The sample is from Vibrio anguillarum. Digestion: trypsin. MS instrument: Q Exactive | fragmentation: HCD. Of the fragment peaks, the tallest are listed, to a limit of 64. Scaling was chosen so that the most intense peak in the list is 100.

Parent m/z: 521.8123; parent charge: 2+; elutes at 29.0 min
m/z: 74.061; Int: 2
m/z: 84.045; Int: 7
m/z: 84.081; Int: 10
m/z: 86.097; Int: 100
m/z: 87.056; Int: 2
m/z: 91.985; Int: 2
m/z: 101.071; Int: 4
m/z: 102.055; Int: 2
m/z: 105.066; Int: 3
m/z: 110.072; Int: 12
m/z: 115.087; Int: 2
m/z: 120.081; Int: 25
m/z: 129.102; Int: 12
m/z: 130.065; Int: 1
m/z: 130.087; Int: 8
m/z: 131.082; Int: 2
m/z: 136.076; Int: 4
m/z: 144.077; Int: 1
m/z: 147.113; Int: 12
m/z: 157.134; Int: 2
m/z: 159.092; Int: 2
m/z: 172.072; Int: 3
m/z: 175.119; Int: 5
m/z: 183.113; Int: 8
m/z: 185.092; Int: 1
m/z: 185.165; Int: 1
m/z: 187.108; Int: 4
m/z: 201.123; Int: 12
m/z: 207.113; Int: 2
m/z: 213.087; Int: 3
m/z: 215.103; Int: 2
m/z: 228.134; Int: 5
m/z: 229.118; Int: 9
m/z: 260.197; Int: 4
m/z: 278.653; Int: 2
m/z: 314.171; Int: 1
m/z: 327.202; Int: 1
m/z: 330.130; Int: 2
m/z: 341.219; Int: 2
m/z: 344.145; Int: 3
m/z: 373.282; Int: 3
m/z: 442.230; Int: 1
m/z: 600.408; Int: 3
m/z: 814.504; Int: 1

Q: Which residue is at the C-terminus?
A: K (lysine).

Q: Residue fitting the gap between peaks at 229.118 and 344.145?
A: A residue mass of 115.027, that of aspartate (D), matches the observed gap of 115.027.

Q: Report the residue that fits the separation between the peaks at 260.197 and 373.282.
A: The gap comes to 113.085. The residue that fits is leucine or isoleucine (L/I), residue mass 113.084.

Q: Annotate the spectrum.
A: [(86.10, "imm L/I"), (129.10, "y1-H2O"), (147.11, "y1"), (201.12, "a2"), (84.08, "imm K-NH3"), (229.12, "b2"), (130.09, "y1-NH3"), (84.05, "imm Q-NH3"), (228.13, "internal VQ"), (101.07, "imm Q"), (187.11, "internal DV-CO"), (260.20, "y2"), (344.15, "b3"), (373.28, "y3"), (600.41, "y5"), (215.10, "internal DV"), (341.22, "internal VQL"), (330.13, "internal DDV"), (442.23, "internal DVVQ"), (814.50, "y7"), (327.20, "internal VVQ"), (314.17, "internal DVV")]

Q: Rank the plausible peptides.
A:
#1 LDDVVQLIK | 99%